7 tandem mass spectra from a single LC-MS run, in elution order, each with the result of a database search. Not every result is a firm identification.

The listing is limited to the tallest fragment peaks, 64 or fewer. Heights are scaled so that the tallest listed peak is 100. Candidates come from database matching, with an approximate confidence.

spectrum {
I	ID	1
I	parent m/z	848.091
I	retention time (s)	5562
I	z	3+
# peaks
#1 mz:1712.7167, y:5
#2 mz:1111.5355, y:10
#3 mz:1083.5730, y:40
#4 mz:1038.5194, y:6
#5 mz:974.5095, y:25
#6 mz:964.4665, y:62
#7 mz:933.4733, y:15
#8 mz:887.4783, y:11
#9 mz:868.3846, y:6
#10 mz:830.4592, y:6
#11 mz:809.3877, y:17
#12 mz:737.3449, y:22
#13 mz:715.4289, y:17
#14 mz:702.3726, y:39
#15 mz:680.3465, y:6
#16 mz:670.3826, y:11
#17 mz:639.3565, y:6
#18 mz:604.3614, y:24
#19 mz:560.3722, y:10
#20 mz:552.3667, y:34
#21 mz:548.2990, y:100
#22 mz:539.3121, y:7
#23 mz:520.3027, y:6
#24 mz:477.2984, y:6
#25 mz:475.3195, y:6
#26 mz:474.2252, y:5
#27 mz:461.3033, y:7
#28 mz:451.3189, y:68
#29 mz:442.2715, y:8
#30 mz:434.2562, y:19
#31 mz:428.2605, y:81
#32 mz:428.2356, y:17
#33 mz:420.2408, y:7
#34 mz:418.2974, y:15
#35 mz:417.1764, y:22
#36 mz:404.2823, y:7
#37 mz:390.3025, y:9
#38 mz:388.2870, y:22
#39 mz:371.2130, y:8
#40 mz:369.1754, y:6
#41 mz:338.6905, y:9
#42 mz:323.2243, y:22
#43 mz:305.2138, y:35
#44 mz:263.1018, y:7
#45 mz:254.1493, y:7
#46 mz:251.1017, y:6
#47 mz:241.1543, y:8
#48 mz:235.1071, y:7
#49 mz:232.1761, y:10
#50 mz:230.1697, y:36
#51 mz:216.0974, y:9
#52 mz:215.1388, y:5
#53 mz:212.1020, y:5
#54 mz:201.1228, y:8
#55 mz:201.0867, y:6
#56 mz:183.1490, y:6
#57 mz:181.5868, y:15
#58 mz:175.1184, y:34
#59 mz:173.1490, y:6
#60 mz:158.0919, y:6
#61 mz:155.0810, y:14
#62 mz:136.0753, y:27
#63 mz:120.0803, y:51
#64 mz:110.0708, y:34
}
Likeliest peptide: [TMTpro]-ENPGFDFSGAEISGN[Deamidated]YTK[TMTpro] 99%
Assignments: 548.2990 (b2+), 451.3189 (y1+), 964.4665 (b6+), 120.0803 (immonium F), 702.3726 (b4+), 305.2138 (whole tag), 552.3667 (y2+), 136.0753 (immonium Y), 974.5095 (y6+), 417.1764 (int. PGFD), 434.2562 (b1+), 715.4289 (y3+), 155.0810 (int. PG), 887.4783 (y5+), 1111.5355 (b7+), 216.0974 (int. SGA), 201.1228 (int. IS), 263.1018 (int. FD), 235.1071 (int. FS), 201.0867 (int. AE), 520.3027 (a2+), 830.4592 (y4+), 212.1020 (int. NP)

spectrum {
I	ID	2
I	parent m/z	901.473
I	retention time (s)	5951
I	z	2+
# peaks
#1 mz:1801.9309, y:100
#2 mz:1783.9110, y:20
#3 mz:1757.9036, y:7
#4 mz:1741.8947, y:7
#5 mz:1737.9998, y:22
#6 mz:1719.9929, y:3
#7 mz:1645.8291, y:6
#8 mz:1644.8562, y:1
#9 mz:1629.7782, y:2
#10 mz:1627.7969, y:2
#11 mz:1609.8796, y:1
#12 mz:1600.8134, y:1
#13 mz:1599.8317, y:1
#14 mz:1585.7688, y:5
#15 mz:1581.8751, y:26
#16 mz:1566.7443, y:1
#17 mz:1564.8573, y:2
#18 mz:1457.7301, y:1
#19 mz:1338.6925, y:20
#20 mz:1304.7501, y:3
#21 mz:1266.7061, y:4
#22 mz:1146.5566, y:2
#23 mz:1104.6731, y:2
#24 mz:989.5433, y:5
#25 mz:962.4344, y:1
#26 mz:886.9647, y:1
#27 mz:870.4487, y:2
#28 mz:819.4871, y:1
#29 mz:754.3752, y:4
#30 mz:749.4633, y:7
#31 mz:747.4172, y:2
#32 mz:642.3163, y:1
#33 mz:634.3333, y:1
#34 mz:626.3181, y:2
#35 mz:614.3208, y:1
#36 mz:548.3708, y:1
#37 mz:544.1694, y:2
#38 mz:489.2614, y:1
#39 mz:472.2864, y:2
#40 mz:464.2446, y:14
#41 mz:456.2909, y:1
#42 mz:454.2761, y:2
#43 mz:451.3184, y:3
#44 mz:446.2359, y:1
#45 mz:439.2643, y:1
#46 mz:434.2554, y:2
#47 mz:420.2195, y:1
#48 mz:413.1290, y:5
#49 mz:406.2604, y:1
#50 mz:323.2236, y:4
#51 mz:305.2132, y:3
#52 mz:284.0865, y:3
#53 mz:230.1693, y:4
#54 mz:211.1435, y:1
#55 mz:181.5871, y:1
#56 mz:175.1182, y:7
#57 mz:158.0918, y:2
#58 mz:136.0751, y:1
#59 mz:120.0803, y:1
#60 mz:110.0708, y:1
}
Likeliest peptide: [TMTpro]-WELLQQVDTSTR with a sodium ion in place of a proton (+21.982 Da); the site is not settled 40%
Assignments: 1801.9309 (precursor+), 1338.6925 (b8+), 464.2446 (y4+), 175.1182 (y1+), 305.2132 (whole tag), 158.0918 (y1-NH3+), 642.3163 (b2+), 614.3208 (a2+), 446.2359 (y4-H2O+)

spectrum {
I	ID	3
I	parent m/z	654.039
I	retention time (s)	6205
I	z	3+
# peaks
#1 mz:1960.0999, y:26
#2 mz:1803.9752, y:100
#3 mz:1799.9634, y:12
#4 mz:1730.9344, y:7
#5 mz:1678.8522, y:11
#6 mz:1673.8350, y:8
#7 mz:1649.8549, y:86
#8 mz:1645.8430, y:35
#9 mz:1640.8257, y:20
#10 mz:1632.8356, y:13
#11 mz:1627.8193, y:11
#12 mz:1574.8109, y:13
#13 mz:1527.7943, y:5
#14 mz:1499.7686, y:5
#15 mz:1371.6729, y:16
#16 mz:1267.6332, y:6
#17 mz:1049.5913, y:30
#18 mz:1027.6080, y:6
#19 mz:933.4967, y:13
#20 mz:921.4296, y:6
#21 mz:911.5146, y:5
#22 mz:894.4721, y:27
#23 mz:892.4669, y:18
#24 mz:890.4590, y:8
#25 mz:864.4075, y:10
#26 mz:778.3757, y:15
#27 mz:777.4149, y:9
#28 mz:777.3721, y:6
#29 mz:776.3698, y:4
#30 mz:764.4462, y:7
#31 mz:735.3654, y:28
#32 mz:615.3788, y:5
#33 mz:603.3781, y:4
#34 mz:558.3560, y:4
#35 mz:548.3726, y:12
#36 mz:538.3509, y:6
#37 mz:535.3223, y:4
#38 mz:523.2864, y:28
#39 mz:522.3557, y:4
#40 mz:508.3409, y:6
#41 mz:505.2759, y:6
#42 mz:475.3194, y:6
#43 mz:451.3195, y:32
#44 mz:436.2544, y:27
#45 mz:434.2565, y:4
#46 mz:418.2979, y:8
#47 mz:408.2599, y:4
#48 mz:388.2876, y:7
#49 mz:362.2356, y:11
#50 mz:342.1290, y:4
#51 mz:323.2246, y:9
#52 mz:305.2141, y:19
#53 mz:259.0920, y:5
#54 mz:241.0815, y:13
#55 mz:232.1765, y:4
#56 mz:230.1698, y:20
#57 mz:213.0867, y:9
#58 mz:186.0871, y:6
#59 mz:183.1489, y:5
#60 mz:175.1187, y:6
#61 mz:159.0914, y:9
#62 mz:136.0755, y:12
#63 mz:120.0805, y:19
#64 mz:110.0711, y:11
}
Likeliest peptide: [TMTpro]-GPVGLAIDFPESK[TMTpro] with a sodium ion in place of a proton (+21.982 Da); the site is not settled 75%
Assignments: 451.3195 (y1+), 1049.5913 (b8+), 1960.0999 (precursor+), 305.2141 (whole tag), 120.0805 (immonium F), 362.2356 (b1+), 764.4462 (y4+), 538.3509 (y2+), 911.5146 (y5+), 615.3788 (b4+), 558.3560 (b3+)

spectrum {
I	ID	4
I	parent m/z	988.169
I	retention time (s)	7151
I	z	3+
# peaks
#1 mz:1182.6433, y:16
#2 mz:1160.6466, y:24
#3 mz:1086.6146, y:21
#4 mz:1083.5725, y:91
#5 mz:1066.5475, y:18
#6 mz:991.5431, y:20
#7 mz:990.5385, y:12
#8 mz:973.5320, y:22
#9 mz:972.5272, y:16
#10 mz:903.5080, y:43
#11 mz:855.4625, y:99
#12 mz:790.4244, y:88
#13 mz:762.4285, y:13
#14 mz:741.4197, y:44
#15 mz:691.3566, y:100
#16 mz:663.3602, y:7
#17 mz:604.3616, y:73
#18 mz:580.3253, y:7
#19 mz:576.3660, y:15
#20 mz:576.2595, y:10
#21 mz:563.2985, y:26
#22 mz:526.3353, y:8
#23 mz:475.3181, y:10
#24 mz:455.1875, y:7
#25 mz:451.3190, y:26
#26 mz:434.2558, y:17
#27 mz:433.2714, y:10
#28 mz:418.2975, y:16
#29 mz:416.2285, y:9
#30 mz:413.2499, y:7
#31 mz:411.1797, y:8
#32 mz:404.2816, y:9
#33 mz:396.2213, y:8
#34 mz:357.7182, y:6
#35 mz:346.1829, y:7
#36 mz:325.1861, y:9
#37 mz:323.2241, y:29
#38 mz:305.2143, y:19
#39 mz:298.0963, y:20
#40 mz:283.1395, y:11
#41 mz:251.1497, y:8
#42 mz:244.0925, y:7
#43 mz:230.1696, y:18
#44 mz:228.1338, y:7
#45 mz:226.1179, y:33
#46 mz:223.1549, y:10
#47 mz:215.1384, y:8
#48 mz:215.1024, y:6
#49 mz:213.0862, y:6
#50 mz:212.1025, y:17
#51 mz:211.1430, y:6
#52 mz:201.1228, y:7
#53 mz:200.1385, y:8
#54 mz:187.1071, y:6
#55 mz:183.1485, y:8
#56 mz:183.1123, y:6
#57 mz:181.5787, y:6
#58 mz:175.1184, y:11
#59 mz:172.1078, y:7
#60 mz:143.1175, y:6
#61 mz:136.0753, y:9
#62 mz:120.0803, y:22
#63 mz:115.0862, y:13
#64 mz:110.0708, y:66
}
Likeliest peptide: [TMTpro]-EEQVISLGPQVAEGENVFGVC[Carbamidomethyl]HIF 90%
Assignments: 691.3566 (b3+), 790.4244 (b4+), 110.0708 (immonium H), 903.5080 (b5+), 563.2985 (b2+), 1160.6466 (b8+), 120.0803 (immonium F), 305.2143 (whole tag), 434.2558 (b1+), 972.5272 (b6-H2O+), 762.4285 (a4+), 990.5385 (b6+), 283.1395 (int. GPQ), 576.2595 (y4+), 416.2285 (y3+), 325.1861 (int. PQV), 411.1797 (int. C[Carbamidomethyl]HI), 396.2213 (int. LGPQ), 663.3602 (a3+)

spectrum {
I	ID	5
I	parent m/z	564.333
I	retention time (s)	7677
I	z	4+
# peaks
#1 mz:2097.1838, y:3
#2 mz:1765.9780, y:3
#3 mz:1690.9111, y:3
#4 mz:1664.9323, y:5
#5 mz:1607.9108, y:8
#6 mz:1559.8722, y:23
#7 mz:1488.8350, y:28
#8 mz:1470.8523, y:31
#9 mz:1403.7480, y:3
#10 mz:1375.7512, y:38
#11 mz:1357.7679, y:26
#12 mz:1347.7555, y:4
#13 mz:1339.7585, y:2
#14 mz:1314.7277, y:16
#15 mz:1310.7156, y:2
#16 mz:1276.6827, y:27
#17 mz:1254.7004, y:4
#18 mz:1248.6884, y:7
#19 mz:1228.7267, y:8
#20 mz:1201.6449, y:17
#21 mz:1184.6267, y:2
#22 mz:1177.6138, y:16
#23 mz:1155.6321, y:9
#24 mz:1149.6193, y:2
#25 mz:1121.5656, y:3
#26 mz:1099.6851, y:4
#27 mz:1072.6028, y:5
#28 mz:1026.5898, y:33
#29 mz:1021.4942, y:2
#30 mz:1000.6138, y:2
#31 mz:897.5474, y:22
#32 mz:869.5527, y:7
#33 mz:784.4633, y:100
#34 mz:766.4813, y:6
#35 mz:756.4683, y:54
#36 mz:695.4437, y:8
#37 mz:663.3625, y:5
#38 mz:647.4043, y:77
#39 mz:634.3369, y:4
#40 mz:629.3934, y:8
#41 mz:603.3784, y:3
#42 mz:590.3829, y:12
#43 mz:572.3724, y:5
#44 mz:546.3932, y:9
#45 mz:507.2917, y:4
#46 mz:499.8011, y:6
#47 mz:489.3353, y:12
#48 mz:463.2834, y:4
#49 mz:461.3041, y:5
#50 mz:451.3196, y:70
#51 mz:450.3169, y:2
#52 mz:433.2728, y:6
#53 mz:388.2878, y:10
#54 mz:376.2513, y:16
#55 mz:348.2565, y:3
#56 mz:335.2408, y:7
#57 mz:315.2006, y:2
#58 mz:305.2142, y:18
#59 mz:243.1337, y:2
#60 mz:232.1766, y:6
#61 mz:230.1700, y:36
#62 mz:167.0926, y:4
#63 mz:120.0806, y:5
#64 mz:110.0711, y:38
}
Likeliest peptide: unknown

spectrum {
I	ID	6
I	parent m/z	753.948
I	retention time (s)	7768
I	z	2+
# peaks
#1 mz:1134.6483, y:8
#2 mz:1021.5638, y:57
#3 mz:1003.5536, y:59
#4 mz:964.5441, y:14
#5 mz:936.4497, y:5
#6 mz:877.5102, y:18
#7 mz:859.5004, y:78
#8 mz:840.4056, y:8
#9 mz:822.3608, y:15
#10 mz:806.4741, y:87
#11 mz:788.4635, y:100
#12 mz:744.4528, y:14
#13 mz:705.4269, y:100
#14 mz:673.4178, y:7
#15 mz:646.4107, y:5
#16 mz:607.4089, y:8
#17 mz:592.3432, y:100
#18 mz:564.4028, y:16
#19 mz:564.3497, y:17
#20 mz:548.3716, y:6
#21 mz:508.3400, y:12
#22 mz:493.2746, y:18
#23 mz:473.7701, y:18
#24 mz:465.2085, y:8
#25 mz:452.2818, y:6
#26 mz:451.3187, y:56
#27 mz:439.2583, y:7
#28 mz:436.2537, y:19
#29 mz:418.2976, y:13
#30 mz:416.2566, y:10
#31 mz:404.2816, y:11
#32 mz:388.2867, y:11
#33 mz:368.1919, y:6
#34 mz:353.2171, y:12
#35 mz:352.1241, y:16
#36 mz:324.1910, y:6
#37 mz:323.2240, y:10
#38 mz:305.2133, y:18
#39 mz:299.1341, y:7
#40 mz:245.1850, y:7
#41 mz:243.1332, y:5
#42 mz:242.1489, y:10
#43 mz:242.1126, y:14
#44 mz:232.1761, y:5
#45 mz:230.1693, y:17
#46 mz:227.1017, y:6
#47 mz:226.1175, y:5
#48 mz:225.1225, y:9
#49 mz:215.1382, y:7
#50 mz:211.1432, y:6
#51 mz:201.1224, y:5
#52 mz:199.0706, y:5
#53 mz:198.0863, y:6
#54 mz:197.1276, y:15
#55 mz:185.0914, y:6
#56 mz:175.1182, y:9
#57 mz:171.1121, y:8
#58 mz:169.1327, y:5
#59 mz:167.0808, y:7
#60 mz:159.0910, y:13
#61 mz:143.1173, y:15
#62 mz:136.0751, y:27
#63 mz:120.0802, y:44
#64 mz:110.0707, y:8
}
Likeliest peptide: [TMTpro]-MGVITASGLAGLL 99%
Assignments: 592.3432 (b3+), 705.4269 (b4+), 788.4635 (b5-H2O+), 806.4741 (b5+), 859.5004 (b6-H2O+), 1003.5536 (b8-H2O+), 1021.5638 (b8+), 436.2537 (b1+), 493.2746 (b2+), 877.5102 (b6+), 305.2133 (whole tag), 564.3497 (a3+), 197.1276 (int. IT-H2O), 143.1173 (int. GL-CO), 964.5441 (b7+), 242.1489 (int. GLA), 1134.6483 (b9+), 171.1121 (int. GL), 215.1382 (int. IT), 245.1850 (y2+)

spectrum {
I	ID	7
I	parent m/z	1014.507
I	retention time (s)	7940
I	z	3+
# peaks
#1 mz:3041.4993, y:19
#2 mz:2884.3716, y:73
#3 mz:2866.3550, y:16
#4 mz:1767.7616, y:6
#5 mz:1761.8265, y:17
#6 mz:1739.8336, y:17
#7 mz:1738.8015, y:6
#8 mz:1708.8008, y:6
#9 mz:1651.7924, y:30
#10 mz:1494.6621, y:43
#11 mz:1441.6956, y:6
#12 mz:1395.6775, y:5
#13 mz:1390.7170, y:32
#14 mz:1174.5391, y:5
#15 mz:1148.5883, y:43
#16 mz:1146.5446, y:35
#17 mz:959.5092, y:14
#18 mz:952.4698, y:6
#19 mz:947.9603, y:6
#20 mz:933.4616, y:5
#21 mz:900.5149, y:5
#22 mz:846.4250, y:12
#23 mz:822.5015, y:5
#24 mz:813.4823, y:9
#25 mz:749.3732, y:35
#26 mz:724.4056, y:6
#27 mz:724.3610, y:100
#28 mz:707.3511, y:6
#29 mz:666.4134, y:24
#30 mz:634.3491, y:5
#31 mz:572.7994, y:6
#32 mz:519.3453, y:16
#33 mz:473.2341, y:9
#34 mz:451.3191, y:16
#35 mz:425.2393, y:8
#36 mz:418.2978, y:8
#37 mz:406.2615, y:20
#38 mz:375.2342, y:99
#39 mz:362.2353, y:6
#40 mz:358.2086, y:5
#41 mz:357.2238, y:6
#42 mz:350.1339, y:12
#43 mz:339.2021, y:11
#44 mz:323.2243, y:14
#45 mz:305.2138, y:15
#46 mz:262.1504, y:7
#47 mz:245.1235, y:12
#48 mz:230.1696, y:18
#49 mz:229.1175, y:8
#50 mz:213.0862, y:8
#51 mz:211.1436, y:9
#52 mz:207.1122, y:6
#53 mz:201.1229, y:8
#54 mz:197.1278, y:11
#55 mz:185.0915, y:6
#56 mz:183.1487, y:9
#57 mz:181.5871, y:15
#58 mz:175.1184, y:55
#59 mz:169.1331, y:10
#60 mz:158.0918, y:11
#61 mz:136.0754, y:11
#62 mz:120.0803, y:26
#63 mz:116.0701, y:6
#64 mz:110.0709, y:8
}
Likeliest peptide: [TMTpro]-TLFFSPAPDSFDLEPVLDSFDLSR with a sodium ion in place of a proton (+21.982 Da); the site is not settled 90%
Assignments: 724.3610 (y6+), 375.2342 (y3+), 175.1184 (y1+), 1148.5883 (y10+), 1390.7170 (y12+), 1651.7924 (b12+), 120.0803 (immonium F), 666.4134 (b3+), 406.2615 (b1+), 3041.4993 (precursor+), 1761.8265 (y15+), 519.3453 (b2+), 305.2138 (whole tag), 245.1235 (y2-NH3+), 350.1339 (int. DSF), 197.1278 (int. PV), 158.0918 (y1-NH3+), 169.1331 (int. PV-CO), 473.2341 (y4-NH3+), 813.4823 (b4+), 213.0862 (int. PD), 229.1175 (int. LD), 425.2393 (int. PVLD), 201.1229 (int. LS), 262.1504 (y2+), 185.0915 (int. SP), 952.4698 (y8+), 357.2238 (y3-H2O+), 900.5149 (b5+), 358.2086 (y3-NH3+)

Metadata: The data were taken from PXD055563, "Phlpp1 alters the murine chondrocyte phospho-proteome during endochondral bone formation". Sample organism: Mus musculus. Conditions of this sample: material: chondrocytes; extract: total protein (unenriched); fraction: 09. The protease used was trypsin. Instrument: Orbitrap Fusion Lumos.